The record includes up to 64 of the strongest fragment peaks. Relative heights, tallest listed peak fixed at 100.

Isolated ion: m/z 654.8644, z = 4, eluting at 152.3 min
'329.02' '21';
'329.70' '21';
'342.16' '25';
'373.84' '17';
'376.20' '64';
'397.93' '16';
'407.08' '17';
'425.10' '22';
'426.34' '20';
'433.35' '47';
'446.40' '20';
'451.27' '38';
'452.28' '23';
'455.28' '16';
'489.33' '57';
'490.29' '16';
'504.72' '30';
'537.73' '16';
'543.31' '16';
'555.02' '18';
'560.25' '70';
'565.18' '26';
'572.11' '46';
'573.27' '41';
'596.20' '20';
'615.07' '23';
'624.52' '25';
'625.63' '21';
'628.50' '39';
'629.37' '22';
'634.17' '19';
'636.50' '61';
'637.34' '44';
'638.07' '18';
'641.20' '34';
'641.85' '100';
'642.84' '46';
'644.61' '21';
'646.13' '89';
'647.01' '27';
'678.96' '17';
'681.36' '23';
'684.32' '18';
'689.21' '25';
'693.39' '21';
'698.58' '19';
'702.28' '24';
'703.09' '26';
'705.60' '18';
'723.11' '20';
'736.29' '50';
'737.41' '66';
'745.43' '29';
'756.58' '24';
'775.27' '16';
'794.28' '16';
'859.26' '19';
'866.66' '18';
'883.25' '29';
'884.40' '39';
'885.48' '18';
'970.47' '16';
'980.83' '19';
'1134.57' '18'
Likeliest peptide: (ac)-SVLISQSVINYVEEENIPALK(tmt)
Conf.: 90%
Not ruled out: none close
Calculated mass: 2615.4261 Da; Error: +0.9 ppm; Share of listed intensity explained: 20%; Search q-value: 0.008; Source protein: Kinase D-interacting substrate of 220 kDa (KIDINS220, Q9ULH0); Species: Homo sapiens; Measured neutral mass: 2615.428 Da; Stretches of unproven order: S1-L3, S5-V12, N16-P18
Explained peaks: y3 = 560.25; y1 = 376.20; y9++ = 636.50; y2 = 489.33; y6 = 884.40; b3 = 342.16; y6 M+1 = 885.48; b4 = 455.28; y3-NH3 = 543.31; y2 M+1 = 490.29

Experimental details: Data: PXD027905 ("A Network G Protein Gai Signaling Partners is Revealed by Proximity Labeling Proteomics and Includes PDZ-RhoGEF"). The sample was sourced from Homo sapiens. enzyme=trypsin. The fragmentation method was CID, and the measurements were made on Orbitrap Fusion. Expect fragment mass errors of up to 0.5 m/z.